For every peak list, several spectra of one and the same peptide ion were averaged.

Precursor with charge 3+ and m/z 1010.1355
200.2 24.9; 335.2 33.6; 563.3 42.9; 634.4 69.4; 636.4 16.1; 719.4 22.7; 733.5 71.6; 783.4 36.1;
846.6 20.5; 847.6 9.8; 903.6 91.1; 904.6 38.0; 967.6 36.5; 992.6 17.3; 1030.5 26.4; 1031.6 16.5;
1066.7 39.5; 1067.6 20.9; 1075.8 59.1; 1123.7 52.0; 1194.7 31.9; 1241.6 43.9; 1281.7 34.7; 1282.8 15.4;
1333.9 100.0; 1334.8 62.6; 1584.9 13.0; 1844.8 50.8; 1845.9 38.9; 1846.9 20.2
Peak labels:
y5: 563.3
y6: 634.4
y7: 733.5
y8: 846.6
y9: 903.6
y10: 1066.7
y11: 1123.7
y12: 1194.7
y13: 1281.7
y16: 1584.9
y18: 1844.8
y21 2+: 1075.8
y26 2+: 1333.9
b3: 200.2
b11-NH3: 1030.5
a4: 335.2
a7: 636.4
y8 13C: 847.6
y9 13C: 904.6
b11-NH3 13C: 1031.6
y10 13C: 1067.6
y13 13C: 1282.8
y18 13C: 1845.9
Peptide: AAGYSVDQSPAHPYSSESAGYGLVASSVDR
Posterior probability: 0.90
Not ruled out: -
Modified residues: none | Monoisotopic mass: 3027.3846 Da | Matched intensity: 79% | Order not shown by the fragments: A1-G3, S5-S9, P10-H12, P13-Y14, S15-E17, S26-R30

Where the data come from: Derived from Zea mays. Fragmentation: HCD. Fragment m/z values are accurate only to about 0.5.